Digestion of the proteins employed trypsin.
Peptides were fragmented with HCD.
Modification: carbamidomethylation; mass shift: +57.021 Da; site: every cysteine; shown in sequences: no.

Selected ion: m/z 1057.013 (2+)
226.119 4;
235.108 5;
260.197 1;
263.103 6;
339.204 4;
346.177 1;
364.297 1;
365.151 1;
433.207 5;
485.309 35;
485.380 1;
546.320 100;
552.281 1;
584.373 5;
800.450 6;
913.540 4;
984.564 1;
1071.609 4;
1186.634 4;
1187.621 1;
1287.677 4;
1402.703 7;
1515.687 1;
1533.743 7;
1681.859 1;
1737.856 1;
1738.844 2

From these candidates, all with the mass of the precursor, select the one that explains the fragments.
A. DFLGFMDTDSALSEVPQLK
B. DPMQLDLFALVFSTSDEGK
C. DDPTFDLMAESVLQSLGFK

A fits best.

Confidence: almost certain, 99%
Peak assignments:
| m/z | ion |
|---|---|
| 260.197 | y(2) |
| 485.309 | y(4) |
| 584.373 | y(5) |
| 800.450 | y(7) |
| 913.540 | y(8) |
| 984.564 | y(9) |
| 1071.609 | y(10) |
| 1186.634 | y(11) |
| 1287.677 | y(12) |
| 1402.703 | y(13) |
| 1533.743 | y(14) |
| 1737.856 | y(16) |
| 263.103 | b(2) |
| 433.207 | b(4) |
| 235.108 | a(2) |
| 226.119 | int. PQ |
| 339.204 | int. PQL |